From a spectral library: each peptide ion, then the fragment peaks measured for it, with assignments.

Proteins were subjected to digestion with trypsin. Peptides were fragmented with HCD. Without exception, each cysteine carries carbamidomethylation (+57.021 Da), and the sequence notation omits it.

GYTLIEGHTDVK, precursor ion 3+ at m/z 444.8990
[143.118,4]
[147.113,32] "y1"
[157.062,3]
[169.134,5]
[175.119,4]
[187.110,4]
[187.144,54] "internal-TL-CO"
[193.075,4]
[193.098,100] "a2"
[195.088,3] "internal-GH"
[197.129,4] "internal-TL-H2O"
[199.181,16] "internal-LI-CO"
[201.124,4]
[215.139,28] "internal-TL"
[219.786,3]
[221.092,14] "b2"
[223.110,3]
[227.174,6] "internal-LI"
[228.173,4] "y2-H2O"
[233.165,4]
[243.134,4] "internal-IE"
[245.093,6]
[246.181,45] "y2"
[272.102,3]
[297.087,6]
[304.130,4] "b3-H2O"
[313.703,9]
[314.113,23]
[322.141,5] "b3"
[330.182,10]
[330.866,4]
[332.125,50]
[340.166,10]
[341.021,3]
[342.109,9]
[359.030,9]
[359.132,4]
[360.121,3]
[377.147,3]
[389.219,9]
[411.166,7] "internal-GHTD"
[427.198,13]
[436.227,3] "b8(2+)"
[437.209,3]
[438.899,4] "prec-H2O(3+)"
[449.735,11] "y8(2+)"
[458.313,5]
[462.258,6] "y4"
[506.280,7] "y9(2+)"
[522.194,5]
[535.251,4] "b10-H2O(2+)"
[540.206,9]
[621.266,4]
[626.400,9]
[639.273,4]
[653.293,14]
[656.332,18] "y6"
[752.359,4]
[766.372,4]
[767.371,8] "y7-H2O"
[785.380,30] "y7"
[867.430,5]
[880.451,4] "y8-H2O"
[898.462,26] "y8"
Certainty: 0.99

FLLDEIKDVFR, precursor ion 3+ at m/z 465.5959
[215.040,21]
[229.119,49] "internal-LD"
[233.165,100] "a2"
[239.989,22]
[255.004,24]
[338.310,19]
[358.162,45] "internal-LDE"
[388.056,40]
[421.262,23] "y3"
[511.270,50] "y8(2+)"
[511.774,55] "y8(2+) isotope"
[536.283,56] "y4"
[567.812,56] "y9(2+)"
[568.321,35]
[624.864,22]
[664.383,66] "y5"
[769.404,21]
[777.472,42] "y6"
[906.505,27] "y7"
[1021.535,47] "y8"
Certainty: 0.99

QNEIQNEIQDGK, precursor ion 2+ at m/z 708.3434
[147.113,19] "y1"
[175.120,19]
[186.125,10] "y2-H2O"
[197.104,9]
[198.088,17]
[200.139,17]
[201.123,9]
[204.135,64] "y2"
[209.056,15]
[225.098,19] "b2-H2O"
[226.082,45] "b2-NH3"
[242.150,22] "internal-IQ"
[243.110,31] "b2"
[244.093,21] "internal-NE"
[266.163,16]
[285.173,10]
[319.162,68] "y3"
[327.130,17]
[338.100,35]
[354.143,34] "b3-H2O"
[355.125,100] "b3-NH3"
[357.173,13]
[372.150,61] "b3"
[405.179,18]
[422.205,18]
[423.190,22]
[429.212,23] "y4-H2O"
[430.197,42] "y4-NH3"
[439.232,13]
[440.213,27]
[447.222,50] "y4"
[451.186,17]
[467.225,17] "b4-H2O"
[468.214,29] "b4-NH3"
[485.235,14] "b4"
[560.304,38] "y5"
[562.281,11]
[580.286,23]
[671.339,14] "y6-H2O"
[689.348,32] "y6"
[690.828,18]
[699.340,66] "prec-H2O(2+)"
[780.380,10]
[803.389,75] "y7"
[838.369,20] "b7-H2O"
[839.361,25] "b7-NH3"
[840.351,12]
[913.442,23] "y8-H2O"
[914.418,77] "y8-NH3"
[931.456,80] "y8"
[932.448,33]
[944.440,9]
[1009.459,11]
[1044.536,46] "y9"
[1173.565,29] "y10"
[1188.547,14]
Certainty: 0.99